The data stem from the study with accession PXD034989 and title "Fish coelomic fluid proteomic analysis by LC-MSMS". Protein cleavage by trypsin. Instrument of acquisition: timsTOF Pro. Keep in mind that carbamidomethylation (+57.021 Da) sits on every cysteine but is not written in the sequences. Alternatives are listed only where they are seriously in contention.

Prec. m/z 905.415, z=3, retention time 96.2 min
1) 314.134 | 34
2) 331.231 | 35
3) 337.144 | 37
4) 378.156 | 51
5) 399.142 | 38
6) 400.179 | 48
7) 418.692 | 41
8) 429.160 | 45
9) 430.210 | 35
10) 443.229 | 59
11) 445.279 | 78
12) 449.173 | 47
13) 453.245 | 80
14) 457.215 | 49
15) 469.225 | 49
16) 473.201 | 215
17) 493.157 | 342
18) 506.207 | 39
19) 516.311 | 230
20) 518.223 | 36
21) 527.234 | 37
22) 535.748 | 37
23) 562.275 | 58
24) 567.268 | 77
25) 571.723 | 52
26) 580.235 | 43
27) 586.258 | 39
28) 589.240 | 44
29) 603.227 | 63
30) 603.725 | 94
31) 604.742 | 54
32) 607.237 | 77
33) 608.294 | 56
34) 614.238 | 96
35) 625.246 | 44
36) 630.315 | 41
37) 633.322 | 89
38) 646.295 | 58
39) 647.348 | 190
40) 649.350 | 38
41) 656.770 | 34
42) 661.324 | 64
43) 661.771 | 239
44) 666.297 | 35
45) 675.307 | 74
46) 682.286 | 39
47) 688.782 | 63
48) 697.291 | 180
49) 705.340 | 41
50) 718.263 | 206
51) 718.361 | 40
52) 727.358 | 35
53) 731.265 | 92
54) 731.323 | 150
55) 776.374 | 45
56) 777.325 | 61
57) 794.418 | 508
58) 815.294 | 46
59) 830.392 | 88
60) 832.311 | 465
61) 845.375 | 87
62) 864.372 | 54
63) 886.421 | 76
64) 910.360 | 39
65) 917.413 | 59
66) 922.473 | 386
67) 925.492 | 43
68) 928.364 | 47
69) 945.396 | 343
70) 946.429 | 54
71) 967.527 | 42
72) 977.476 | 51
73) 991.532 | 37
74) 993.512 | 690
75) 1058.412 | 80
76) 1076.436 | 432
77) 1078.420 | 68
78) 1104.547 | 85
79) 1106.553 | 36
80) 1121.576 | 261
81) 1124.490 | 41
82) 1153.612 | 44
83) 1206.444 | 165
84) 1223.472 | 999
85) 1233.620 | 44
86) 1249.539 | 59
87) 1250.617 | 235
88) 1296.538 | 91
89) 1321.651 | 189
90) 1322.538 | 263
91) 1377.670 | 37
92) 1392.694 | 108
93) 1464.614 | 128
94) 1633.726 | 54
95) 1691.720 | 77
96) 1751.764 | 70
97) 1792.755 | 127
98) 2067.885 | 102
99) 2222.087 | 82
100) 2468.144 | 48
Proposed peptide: TM[+15.9949]EDPQNLMM[+15.9949]VAAEQAQFMANLAK - confident
Modified residues: oxidation on M2 and oxidation on M10 | Elemental formula: C113H184N30O39S4 | Bonds covered: 17 of 23 | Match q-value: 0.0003 | Source protein: Catechol O-methyltransferase domain-containing protein 1 (LOC113057174, A0A6P6L6G7) | Position in protein: 52-75 | Observed mass: 2713.223 Da
Labelled peaks:
1223.47: b10
993.51: y9
794.42: y7
832.31: b7
1076.44: b9
922.47: y8
945.40: b8
493.16: b4
1322.54: b11
1121.58: y10
1250.62: y11
516.31: y5
718.26: b6
647.35: y6
1321.65: y12
1206.44: b10-NH3
731.32: int. PQNLMM[+15.9949]
1464.61: b13
1792.76: b16
1392.69: y13
2067.89: b18
1104.55: y10-NH3
2222.09: y20
453.25: int. PQNL
1058.41: b9-H2O
445.28: y4
661.32: y12++
400.18: int. AAEQ
928.36: b8-NH3
815.29: b7-NH3
429.16: b4-CH4SO
630.32: y6-NH3
506.21: int. NLMM[+15.9949]
331.23: y3
430.21: int. MANL
314.13: b3-CH4SO